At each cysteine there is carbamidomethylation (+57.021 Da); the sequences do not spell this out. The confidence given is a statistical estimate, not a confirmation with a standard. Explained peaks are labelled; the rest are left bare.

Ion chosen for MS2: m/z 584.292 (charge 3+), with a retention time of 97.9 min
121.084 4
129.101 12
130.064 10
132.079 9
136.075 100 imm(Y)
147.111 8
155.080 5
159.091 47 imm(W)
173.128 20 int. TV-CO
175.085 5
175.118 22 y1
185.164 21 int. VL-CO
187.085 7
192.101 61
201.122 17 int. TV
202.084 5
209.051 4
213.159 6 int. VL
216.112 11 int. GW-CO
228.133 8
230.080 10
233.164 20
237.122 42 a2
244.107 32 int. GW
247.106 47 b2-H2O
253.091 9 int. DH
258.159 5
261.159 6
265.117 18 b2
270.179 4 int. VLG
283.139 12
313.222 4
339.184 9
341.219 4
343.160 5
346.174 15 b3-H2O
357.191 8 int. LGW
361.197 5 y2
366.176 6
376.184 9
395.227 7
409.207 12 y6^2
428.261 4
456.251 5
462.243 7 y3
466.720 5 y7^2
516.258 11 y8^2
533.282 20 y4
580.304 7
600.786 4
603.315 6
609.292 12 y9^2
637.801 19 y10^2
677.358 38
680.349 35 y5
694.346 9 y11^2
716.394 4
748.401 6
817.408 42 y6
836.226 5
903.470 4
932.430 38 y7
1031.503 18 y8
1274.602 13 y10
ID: YTVLGWVDHFATWR [99%]
Modifications: none | Matched intensity: 68% | Bonds covered: 12 of 13 | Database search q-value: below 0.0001 | Protein match: Alpha-1,4-glucan:maltose-1-phosphate maltosyltransferase (glgE, A0A0K2GI06) | Residues: 89-102 | Species: Nitrospira moscoviensis | Precursor neutral mass: 1749.854 Da | Order not fixed by the main ion series: Y1-T2
Probably mixed in: LFDIGGILATAPGQTFK/3 at m/z 583.65, with y1 = 147.111; b2 = 261.159; b3 = 376.184; y3 = 395.227; y5 = 580.304; b6 = 603.315; y6 = 677.358; b7 = 716.394; y7 = 748.401

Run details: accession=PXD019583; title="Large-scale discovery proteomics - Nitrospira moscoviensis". The sample was obtained from Nitrospira moscoviensis. Conditions of this sample: run type: fraction series; strain: M-1; genome: NZ_CP011801.1; material: cells; medium: NOB mineral salts medium with nitrite; setting: membrane bioreactor, steady state; extract: soluble protein fraction, high pH reversed-phase fractionated; fraction: high pH fraction 8. Cleavage enzyme: trypsin. The mass spectrometer used for acquisition was Q Exactive.